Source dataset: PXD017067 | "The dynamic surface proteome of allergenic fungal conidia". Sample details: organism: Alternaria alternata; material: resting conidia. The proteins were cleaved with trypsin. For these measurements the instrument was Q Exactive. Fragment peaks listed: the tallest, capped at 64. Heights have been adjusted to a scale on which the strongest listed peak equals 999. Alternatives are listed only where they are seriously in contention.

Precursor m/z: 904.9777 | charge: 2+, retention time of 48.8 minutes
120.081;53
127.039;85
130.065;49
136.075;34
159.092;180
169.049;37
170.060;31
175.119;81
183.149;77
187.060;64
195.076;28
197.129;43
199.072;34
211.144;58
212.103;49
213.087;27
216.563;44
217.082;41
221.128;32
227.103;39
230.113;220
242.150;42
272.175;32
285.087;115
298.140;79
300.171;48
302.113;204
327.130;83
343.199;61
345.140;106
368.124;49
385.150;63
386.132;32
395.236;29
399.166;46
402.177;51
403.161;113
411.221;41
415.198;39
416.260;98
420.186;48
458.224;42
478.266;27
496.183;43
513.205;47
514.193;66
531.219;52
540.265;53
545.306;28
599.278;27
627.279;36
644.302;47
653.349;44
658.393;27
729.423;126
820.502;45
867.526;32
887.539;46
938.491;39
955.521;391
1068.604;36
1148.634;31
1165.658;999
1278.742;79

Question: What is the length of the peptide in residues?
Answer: It has 15 residues.

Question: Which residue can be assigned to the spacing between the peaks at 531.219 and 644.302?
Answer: gap=113.083; residue=leucine or isoleucine (L/I); residue mass=113.084

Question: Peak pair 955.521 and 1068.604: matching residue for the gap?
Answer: With a residue mass of 113.084, leucine or isoleucine (L/I) matches the gap of 113.083.

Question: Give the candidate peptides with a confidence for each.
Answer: WDTQLPIPEALELQR
Reliability: 99%

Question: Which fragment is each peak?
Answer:
- 159.092: Imm-W
- 175.119: y1
- 183.149: internal-LP-CO
- 199.072: internal-DT-H2O
- 211.144: internal-LP
- 212.103: internal-TQ-H2O
- 217.082: internal-DT
- 227.103: internal-PE
- 230.113: internal-TQ
- 242.150: internal-QL
- 298.140: internal-PEA
- 302.113: b2
- 327.130: internal-DTQ-H2O
- 343.199: internal-TQL
- 345.140: internal-DTQ
- 385.150: b3-H2O
- 403.161: b3
- 411.221: internal-IPEA
- 416.260: y3
- 458.224: internal-DTQL
- 478.266: y8^2+
- 513.205: b4-H2O
- 514.193: b4-NH3
- 531.219: b4
- 540.265: internal-PEALE
- 545.306: y4
- 627.279: b5-NH3
- 644.302: b5
- 653.349: internal-PEALEL
- 658.393: y5
- 729.423: y6
- 938.491: y8-NH3
- 955.521: y8
- 1068.604: y9
- 1148.634: y10-NH3
- 1165.658: y10
- 1278.742: y11